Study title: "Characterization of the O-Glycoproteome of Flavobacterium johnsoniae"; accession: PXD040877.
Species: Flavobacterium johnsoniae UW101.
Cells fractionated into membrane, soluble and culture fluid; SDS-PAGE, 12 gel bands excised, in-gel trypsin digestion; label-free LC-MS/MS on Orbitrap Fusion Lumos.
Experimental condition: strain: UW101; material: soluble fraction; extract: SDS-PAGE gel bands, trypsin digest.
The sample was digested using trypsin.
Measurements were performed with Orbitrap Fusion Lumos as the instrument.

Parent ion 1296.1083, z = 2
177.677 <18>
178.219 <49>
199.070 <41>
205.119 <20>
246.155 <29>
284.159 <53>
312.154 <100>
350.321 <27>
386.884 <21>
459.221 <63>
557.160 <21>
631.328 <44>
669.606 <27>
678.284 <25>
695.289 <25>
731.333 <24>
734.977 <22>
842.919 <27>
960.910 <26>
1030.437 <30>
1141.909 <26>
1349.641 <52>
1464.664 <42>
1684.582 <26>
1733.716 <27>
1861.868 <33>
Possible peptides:
* [+26.0157]-DGIFANSPWIDENFNTIQAWAR [tentative]
Identified fragments:
  312.154 b3
  459.221 b4
  284.159 a3
  631.328 y5
  199.070 b2
  246.155 y2
  731.333 b7